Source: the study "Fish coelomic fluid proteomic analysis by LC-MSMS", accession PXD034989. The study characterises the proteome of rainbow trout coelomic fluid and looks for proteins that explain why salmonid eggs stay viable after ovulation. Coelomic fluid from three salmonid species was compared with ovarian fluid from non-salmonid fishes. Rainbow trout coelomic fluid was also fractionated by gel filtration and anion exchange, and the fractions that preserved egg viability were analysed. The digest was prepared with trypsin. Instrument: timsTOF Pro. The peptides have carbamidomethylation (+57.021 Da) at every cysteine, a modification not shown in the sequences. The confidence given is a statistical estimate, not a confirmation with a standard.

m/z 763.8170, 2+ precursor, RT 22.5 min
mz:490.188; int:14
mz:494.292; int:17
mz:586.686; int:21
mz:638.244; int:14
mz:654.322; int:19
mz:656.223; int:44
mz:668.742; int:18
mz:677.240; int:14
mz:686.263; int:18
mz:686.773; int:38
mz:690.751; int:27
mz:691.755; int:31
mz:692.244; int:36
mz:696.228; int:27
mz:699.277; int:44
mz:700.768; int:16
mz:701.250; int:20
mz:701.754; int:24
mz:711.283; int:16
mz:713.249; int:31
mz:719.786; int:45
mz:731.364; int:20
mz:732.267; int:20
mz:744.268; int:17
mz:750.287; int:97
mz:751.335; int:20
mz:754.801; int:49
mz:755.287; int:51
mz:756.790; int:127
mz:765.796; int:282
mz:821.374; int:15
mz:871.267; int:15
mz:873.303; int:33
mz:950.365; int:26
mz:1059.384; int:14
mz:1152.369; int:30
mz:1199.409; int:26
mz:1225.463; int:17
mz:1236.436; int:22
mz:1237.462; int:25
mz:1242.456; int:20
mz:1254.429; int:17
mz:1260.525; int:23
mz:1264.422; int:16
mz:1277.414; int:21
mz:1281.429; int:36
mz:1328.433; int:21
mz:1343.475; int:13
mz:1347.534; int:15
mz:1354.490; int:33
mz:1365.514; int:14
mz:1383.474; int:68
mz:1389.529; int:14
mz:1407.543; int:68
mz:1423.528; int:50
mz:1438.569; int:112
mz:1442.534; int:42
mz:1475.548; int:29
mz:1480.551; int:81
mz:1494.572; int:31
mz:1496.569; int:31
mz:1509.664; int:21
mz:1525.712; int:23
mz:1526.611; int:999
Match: HETCESEWSAYK, probability 90%
Explained intensity: 39%
Explained peaks: 654.322: y5 | 686.773: y11-NH3++ | 690.751: b11++ | 744.268: b6 | 754.801: precursor-H2O++ | 755.287: precursor-NH3++ | 873.303: b7 | 1059.384: b8 | 1260.525: y10 | 1526.611: precursor